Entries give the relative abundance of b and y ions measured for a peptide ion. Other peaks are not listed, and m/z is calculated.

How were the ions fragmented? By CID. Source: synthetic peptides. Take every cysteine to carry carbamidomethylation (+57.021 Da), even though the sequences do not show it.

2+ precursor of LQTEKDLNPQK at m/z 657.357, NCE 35
(242.150 19) [b2]
(275.171 2) [y2]
(343.198 5) [b3]
(372.224 58) [y3]
(421.740 3) [y7²⁺]
(471.748 2) [b8²⁺]
(472.240 9) [b4]
(486.267 20) [y4]
(520.275 2) [b9²⁺]
(536.785 63) [y9²⁺]
(584.304 6) [b10²⁺]
(599.351 64) [y5]
(600.335 23) [b5]
(714.378 36) [y6]
(715.362 53) [b6]
(828.446 16) [b7]
(842.473 36) [y7]
(942.489 80) [b8]
(971.516 29) [y8]
(1039.542 4) [b9]
(1072.563 100) [y9]
(1167.600 14) [b10]

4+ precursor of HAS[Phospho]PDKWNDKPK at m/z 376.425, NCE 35
(122.586 1) [y2²⁺]
(147.113 11) [y1]
(186.634 14) [y3²⁺]
(201.115 4) [y5³⁺]
(209.103 60) [b2]
(239.430 3) [b6³⁺]
(244.166 100) [y2]
(263.141 3) [y6³⁺]
(294.594 5) [b5²⁺]
(301.169 11) [y5²⁺]
(305.840 70) [y7³⁺]
(339.471 7) [b8³⁺]
(344.182 22) [y8³⁺]
(358.642 55) [b6²⁺]
(372.261 11) [y3]
(394.208 38) [y6²⁺]
(420.512 17) [b10³⁺]
(432.199 11) [y10³⁺]
(451.681 20) [b7²⁺]
(452.863 31) [b11³⁺]
(455.878 15) [y11³⁺]
(458.256 40) [y7²⁺]
(473.154 4) [b4]
(487.287 25) [y4]
(508.703 37) [b8²⁺]
(515.769 41) [y8²⁺]
(564.296 4) [y9²⁺]
(566.216 46) [b9²⁺]
(588.181 26) [b5]
(601.330 7) [y5]
(630.264 15) [b10²⁺]
(716.276 7) [b6]
(787.410 9) [y6]

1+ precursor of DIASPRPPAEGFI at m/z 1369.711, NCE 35
(640.341 8) [b6]
(730.377 21) [y7]
(905.484 3) [b9]
(983.531 12) [y9]
(1034.526 26) [b10]
(1070.563 5) [y10]
(1091.548 2) [b11]
(1141.600 13) [y11]
(1238.616 5) [b12]
(1254.684 100) [y12]

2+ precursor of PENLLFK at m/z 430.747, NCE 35
(147.113 13) [y1]
(227.103 29) [b2]
(294.181 35) [y2]
(341.146 26) [b3]
(407.265 17) [y3]
(454.230 17) [b4]
(520.349 12) [y4]
(567.314 17) [b5]
(634.392 100) [y5]
(714.382 12) [b6]
(763.435 61) [y6]

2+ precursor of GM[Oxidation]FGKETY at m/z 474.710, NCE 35
(182.081 40) [y1]
(205.064 30) [b2]
(283.129 11) [y2]
(333.649 7) [b6²⁺]
(352.133 23) [b3]
(372.682 2) [y6²⁺]
(384.173 12) [b7²⁺]
(409.154 3) [b4]
(412.171 3) [y3]
(446.199 10) [y7²⁺]
(537.249 5) [b5]
(540.266 2) [y4]
(597.288 37) [y5]
(666.292 13) [b6]
(744.356 100) [y6]
(767.339 76) [b7]